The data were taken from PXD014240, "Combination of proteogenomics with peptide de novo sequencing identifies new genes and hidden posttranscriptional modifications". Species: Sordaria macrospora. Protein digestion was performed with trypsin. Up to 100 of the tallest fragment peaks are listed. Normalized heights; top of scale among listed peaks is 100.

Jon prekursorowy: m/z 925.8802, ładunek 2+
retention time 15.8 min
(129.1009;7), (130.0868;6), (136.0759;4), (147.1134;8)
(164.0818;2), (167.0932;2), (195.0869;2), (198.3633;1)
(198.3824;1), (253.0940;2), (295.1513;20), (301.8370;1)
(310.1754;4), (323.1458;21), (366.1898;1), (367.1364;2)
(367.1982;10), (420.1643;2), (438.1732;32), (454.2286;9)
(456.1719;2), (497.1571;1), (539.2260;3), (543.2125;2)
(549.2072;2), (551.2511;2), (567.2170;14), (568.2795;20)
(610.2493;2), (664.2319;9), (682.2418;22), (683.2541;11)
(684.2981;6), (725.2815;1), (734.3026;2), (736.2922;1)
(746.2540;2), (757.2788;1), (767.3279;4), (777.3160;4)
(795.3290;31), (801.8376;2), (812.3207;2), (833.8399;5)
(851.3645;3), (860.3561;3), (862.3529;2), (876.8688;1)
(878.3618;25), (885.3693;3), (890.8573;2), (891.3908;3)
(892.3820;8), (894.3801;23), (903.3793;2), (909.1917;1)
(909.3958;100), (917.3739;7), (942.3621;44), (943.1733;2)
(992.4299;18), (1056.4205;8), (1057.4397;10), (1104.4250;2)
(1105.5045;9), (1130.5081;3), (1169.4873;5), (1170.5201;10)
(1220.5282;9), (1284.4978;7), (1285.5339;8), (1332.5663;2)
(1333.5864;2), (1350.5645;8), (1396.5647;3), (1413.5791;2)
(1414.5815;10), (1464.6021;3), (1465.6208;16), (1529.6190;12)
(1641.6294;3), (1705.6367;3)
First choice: AGGHDEDLM(+15.99)PEDNSGYK
Estimated confidence: 99%
Alternative assignments: n/a
PTMs: oxidation on M9 | Matched intensity: 67% | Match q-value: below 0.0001 | Organism: Sordaria macrospora | Observed mass: 1849.746 Da | Residues whose order the peaks leave open: A1-H4, P10-D12
Explained peaks: 129.1009 = y1-18, 130.0868 = y1-17, 136.0759 = imm. Y, 147.1134 = y1, 167.0932 = int GH-28, 195.0869 = int GH, 253.0940 = int HD, 295.1513 = a4, 310.1754 = y2, 323.1458 = b4, 367.1364 = int GGHD, 367.1982 = y3, 420.1643 = b5-18, 438.1732 = b5, 454.2286 = y4, 456.1719 = int PEDN, 549.2072 = b6-18, 551.2511 = y5-17, 567.2170 = b6, 568.2795 = y5, 664.2319 = b7-18, 682.2418 = b7, 767.3279 = a8, 777.3160 = b8-18, 795.3290 = b8, 878.3618 = b9-64, 891.3908 = y8-18, 909.3958 = y8, 917.3739 = precursor-17^2, 942.3621 = b9, 992.4299 = y9-64, 1056.4205 = y9, 1396.5647 = y12-17, 1413.5791 = y12